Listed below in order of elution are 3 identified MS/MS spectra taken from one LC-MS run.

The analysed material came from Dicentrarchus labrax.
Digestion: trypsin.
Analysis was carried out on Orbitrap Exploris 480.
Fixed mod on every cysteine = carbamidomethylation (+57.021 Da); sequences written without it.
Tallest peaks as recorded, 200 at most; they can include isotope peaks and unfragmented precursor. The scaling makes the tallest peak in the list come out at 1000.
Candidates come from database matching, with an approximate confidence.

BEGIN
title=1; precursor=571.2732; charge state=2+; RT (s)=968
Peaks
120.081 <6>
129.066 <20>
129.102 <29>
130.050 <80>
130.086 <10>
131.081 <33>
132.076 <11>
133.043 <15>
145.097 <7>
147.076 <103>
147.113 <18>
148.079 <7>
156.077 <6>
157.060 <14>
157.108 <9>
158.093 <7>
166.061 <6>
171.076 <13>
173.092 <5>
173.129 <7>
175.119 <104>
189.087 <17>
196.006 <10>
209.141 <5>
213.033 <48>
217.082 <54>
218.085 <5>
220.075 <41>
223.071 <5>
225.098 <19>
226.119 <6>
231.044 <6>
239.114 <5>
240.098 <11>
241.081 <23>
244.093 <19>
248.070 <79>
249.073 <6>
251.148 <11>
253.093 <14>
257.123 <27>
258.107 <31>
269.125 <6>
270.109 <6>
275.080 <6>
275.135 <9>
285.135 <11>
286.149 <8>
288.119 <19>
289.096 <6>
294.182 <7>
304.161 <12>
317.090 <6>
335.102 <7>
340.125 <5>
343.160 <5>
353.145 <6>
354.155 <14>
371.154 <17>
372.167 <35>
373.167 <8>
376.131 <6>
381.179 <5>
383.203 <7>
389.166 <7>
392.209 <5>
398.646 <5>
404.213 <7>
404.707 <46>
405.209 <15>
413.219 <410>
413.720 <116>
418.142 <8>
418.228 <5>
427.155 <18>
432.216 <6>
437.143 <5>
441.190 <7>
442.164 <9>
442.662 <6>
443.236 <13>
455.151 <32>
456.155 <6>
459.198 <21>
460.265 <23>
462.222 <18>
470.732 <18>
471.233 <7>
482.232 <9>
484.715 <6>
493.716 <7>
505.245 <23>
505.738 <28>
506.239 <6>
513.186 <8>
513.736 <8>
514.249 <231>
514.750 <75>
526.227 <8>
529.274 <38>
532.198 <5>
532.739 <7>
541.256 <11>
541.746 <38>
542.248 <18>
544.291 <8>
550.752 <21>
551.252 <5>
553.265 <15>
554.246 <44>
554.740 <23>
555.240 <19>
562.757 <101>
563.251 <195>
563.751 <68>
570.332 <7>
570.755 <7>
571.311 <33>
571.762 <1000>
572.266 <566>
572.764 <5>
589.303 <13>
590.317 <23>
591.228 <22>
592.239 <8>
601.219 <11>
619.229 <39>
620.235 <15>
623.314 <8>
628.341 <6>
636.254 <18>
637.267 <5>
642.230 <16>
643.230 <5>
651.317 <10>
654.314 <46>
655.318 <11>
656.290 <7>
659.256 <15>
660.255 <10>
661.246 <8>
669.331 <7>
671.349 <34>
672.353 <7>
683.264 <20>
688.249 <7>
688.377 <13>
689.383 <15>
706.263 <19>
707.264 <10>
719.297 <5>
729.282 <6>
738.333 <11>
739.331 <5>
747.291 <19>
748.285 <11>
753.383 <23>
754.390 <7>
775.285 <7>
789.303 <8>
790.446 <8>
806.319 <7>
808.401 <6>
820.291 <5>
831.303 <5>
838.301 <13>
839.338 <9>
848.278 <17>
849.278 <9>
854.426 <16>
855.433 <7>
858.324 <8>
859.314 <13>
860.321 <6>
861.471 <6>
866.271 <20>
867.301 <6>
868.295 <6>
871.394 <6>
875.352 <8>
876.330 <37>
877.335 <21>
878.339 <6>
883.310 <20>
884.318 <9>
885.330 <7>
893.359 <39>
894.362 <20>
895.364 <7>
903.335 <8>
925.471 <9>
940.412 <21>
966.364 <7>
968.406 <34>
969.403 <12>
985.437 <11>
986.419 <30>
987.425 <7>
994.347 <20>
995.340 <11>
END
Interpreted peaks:
* 147.113 = y1 +K
* 381.179 = y3 +M(ox)S
* 482.232 = y4 +T
* 553.265 = y5 +A
* 654.314 = y6 +T
* 753.383 = y7 +V
* 854.426 = y8 +T
* 925.471 = y9 +A
* 217.082 = b2 +TD
* 288.119 = b3 +A
* 389.166 = b4 +T
* 129.102 = y1-H2O
* 130.086 = y1-NH3
* 418.228 = y4-CH4SO
* 590.317 = y6-CH4SO
* 689.383 = y7-CH4SO
* 861.471 = y9-CH4SO
* 270.109 = b3-H2O
* 371.154 = b4-H2O
* 189.087 = a2
* 562.757 = prec-NH3(2+)
* 218.085 = b2 iso1
* 655.318 = y6 iso1
* 754.390 = y7 iso1
* 855.433 = y8 iso1
Top candidate: TDATVTATM(ox)SK
Conf.: fairly confident
Chemical formula: C45H80N12O20S; Monoisotopic mass: 1140.5333 Da; Error: -1.2 ppm; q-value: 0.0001; Protein's organism: Dicentrarchus labrax; Order taken from the database: T1-D2, M9-S10

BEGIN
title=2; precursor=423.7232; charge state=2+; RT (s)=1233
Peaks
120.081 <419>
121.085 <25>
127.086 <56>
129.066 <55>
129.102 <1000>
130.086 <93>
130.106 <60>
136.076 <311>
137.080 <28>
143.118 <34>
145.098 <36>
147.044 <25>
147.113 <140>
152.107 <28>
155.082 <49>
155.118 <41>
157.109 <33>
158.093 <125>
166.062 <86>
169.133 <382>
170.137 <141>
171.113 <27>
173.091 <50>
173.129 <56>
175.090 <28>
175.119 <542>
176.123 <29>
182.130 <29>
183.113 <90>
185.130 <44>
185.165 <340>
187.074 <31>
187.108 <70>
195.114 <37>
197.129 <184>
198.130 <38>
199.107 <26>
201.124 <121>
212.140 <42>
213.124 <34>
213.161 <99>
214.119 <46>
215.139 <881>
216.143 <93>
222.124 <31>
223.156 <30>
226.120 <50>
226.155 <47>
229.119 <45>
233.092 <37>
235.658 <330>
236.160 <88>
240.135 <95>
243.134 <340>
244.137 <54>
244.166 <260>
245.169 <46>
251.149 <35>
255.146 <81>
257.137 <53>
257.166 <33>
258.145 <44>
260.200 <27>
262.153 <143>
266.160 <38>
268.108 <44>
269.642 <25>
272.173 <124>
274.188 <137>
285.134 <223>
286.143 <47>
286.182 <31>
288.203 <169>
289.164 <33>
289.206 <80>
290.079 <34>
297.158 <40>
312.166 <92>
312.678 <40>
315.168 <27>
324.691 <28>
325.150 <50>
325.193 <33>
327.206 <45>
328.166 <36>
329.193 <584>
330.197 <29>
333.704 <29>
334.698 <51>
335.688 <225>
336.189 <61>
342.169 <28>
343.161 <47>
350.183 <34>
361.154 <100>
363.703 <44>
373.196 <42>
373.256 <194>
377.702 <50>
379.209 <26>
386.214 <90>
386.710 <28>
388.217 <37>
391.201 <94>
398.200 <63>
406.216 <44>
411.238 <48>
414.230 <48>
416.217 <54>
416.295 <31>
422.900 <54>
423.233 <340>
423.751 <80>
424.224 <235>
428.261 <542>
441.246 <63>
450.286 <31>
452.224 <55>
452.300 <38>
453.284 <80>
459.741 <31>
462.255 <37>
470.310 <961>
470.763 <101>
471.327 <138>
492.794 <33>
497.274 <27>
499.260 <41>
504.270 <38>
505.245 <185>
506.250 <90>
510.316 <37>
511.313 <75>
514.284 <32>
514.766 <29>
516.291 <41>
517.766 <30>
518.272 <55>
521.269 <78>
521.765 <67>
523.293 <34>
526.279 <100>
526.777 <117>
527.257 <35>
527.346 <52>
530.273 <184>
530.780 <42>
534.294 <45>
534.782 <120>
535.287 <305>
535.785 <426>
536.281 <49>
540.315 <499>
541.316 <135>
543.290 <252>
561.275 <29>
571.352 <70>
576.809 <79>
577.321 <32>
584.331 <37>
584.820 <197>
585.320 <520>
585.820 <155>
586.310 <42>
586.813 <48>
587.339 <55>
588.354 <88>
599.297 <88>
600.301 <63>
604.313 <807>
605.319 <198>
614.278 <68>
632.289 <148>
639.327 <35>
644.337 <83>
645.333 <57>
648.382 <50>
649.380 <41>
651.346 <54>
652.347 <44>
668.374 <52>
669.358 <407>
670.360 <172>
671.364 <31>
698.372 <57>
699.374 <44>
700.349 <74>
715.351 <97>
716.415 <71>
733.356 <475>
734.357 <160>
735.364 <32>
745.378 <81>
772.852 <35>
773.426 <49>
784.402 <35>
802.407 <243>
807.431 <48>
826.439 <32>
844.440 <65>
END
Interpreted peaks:
* 147.113 = y1 +K
* 244.166 = y2 +P
* 391.201 = y3 +M(ox)
* 505.245 = y4 +N
* 604.313 = y5 +V
* 733.356 = y6 +E
* 243.134 = b2 +LE
* 129.102 = y1-H2O
* 130.086 = y1-NH3
* 226.155 = y2-H2O
* 327.206 = y3-CH4SO
* 441.246 = y4-CH4SO
* 540.315 = y5-CH4SO
* 669.358 = y6-CH4SO
* 715.351 = y6-H2O
* 215.139 = a2
* 130.106 = y1-H2O iso1
* 216.143 = a2 iso1
* 244.137 = b2 iso1
* 245.169 = y2 iso1
* 506.250 = y4 iso1
* 541.316 = y5-CH4SO iso1
* 605.319 = y5 iso1
* 670.360 = y6-CH4SO iso1
* 671.364 = y6-CH4SO iso2
* 734.357 = y6 iso1
* 735.364 = y6 iso2
Top candidate: LEVNM(ox)PK
Conf.: confident
Chemical formula: C36H63N9O12S; Monoisotopic mass: 845.4317 Da; Error: +0.2 ppm; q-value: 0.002; Protein's organism: Dicentrarchus labrax; Order taken from the database: none
Probably co-isolated: VIKEGTTDVGPR [z=3] - y1 175.119, b2 213.161, y2 272.173, y3 329.193, y4 428.261, y5 543.290, y6 644.337, y8 802.407, b8 844.440

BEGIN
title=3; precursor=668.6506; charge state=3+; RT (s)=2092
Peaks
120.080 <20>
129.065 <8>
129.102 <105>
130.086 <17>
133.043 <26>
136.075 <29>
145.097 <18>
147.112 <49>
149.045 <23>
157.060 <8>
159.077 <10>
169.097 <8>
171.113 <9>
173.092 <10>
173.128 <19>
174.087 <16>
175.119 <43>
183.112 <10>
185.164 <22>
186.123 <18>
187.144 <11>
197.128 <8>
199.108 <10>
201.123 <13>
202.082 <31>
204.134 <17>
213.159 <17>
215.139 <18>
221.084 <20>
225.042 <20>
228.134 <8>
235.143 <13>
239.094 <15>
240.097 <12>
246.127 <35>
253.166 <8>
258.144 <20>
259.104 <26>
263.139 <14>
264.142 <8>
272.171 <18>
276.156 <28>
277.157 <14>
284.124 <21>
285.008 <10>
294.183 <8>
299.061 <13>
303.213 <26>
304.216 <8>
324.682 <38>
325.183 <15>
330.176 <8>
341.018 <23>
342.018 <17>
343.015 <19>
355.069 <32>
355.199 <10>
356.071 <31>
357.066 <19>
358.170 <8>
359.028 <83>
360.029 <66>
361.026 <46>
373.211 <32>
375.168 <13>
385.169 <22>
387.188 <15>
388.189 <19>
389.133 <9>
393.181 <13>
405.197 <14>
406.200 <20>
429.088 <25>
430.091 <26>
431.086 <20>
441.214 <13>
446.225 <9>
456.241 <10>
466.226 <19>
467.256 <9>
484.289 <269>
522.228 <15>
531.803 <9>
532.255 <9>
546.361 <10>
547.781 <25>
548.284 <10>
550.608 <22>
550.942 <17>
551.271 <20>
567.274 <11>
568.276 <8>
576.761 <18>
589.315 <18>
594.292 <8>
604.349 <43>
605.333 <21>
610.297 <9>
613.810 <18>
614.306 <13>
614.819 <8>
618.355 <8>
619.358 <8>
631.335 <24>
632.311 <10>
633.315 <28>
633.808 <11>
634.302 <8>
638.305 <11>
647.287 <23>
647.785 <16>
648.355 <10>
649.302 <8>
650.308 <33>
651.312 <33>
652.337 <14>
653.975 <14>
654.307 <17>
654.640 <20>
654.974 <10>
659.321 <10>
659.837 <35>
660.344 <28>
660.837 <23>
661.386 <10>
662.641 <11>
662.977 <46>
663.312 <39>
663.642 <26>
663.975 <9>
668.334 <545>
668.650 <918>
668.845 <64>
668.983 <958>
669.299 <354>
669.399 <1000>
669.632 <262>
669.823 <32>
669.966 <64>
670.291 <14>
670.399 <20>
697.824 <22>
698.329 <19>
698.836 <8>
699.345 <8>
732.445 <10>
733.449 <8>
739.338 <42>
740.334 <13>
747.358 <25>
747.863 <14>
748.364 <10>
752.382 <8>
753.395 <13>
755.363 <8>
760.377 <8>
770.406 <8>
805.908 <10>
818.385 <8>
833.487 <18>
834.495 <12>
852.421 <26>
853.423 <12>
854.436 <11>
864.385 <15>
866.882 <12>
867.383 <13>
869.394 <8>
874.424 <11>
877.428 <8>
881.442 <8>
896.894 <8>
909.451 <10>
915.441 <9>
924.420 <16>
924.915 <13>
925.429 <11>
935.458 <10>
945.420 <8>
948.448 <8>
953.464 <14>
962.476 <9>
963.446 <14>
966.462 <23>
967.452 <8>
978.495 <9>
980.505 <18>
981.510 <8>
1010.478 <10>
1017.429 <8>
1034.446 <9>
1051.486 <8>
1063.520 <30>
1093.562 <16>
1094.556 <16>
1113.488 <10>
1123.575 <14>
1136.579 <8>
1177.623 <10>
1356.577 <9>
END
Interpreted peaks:
* 175.119 = y1 +R
* 272.171 = y2 +P
* 648.355 = y5 +GYR
* 324.682 = y5(2+)
* 446.225 = y7(2+) +NE
* 1051.486 = y8 +C
* 576.761 = y9(2+) +T
* 633.315 = y10(2+) +I
* 697.824 = y11(2+) +E
* 747.358 = y12(2+) +V
* 550.608 = y13(3+) +R
* 610.297 = b5
* 739.338 = b6 +E
* 852.421 = b7 +I
* 953.464 = b8 +T
* 1113.488 = b9 +C
* 1356.577 = b11 +NE
* 866.882 = b14(2+) +GYR
* 631.335 = y5-NH3
* 760.377 = y6-NH3
* 874.424 = y7-NH3
* 1034.446 = y8-NH3
* 935.458 = b8-H2O
* 670.291 = b11-NH3(2+)
* 662.641 = prec-H2O(3+)
* 662.977 = prec-NH3(3+)
* 668.650 = prec(3+)
* 133.043 = imm. C(cam)
* 136.075 = imm. Y
* 325.183 = y5(2+) iso1
* 550.942 = y13(3+) iso1
* 663.312 = prec-NH3(3+) iso1
* 663.642 = prec-NH3(3+) iso2
* 663.975 = prec-NH3(3+) iso3
* 668.983 = prec(3+) iso1
* 698.329 = y11(2+) iso1
* 698.836 = y11(2+) iso2
* 747.863 = y12(2+) iso1
* 748.364 = y12(2+) iso2
* 853.423 = b7 iso1
* 867.383 = b14(2+) iso1
Top candidate: (pyro)-QNERVEITCNEGYRPR
Conf.: confident
Chemical formula: C82H130N28O29S; Monoisotopic mass: 2002.9279 Da; Error: +1.0 ppm; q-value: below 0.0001; Protein's organism: Dicentrarchus labrax; Order taken from the database: Q1-E3, N10-E11, G12-R14